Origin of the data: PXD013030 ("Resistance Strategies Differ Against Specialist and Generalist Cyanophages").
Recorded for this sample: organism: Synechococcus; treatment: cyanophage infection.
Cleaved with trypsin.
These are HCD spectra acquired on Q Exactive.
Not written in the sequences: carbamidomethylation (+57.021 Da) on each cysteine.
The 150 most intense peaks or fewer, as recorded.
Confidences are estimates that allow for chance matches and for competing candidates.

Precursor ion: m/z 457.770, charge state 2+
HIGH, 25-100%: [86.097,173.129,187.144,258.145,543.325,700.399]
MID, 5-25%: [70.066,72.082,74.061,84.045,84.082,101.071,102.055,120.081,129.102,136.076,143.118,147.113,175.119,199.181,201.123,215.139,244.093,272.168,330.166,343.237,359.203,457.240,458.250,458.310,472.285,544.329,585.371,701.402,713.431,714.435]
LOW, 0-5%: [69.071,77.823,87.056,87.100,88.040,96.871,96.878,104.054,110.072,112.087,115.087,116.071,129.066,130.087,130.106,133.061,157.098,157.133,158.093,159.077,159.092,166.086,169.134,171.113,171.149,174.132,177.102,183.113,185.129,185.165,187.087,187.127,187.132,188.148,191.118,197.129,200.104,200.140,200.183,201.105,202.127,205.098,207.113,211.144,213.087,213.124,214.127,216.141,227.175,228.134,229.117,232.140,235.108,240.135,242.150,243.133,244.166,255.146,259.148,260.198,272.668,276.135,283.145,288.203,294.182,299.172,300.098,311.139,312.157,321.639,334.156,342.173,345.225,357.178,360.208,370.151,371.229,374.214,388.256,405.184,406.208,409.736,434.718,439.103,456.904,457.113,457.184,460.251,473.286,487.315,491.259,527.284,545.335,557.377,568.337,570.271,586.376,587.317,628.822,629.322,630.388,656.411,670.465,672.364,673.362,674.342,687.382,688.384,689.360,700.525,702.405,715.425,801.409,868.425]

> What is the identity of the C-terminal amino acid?
Arginine, written R.

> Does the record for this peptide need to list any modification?
None to report.

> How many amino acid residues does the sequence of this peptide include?
Its length is 8 residues.

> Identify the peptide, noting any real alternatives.
TLDLLSPR (confidence 99%)

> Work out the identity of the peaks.
70.066 -> immonium P | 74.061 -> a1+ | 86.097 -> immonium L/I | 87.100 -> immonium L/I M+1 | 88.040 -> immonium D | 112.087 -> immonium R-NH3 | 158.093 -> y1-NH3+ | 173.129 -> internal LS-CO | 174.132 -> internal LS-CO M+1 | 175.119 -> y1+ | 183.113 -> internal LS-H2O | 187.144 -> a2+ | 188.148 -> a2+ M+1 | 197.129 -> b2-H2O+ | 199.181 -> internal LL-CO | 200.183 -> internal LL-CO M+1 | 201.123 -> internal LS | 202.127 -> internal LS M+1 | 215.139 -> b2+ | 216.141 -> b2+ M+1 | 227.175 -> internal LL | 228.134 -> y4-NH3++ | 229.117 -> internal LD | 255.146 -> y2-NH3+ | 272.168 -> y2+ | 312.157 -> b3-H2O+ | 330.166 -> b3+ | 342.173 -> y3-NH3+ | 359.203 -> y3+ | 360.208 -> y3+ M+1 | 472.285 -> y4+ | 473.286 -> y4+ M+1 | 585.371 -> y5+ | 586.376 -> y5+ M+1 | 700.399 -> y6+ | 701.402 -> y6+ M+1 | 702.405 -> y6+ M+2

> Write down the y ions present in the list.
y1, y2, y3, y4, y5 and y6.

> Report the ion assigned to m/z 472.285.
m/z 472.285 is assigned as y4+, that is, the last 4 residues (LSPR), charge 1+.

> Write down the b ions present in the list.
b2 and b3.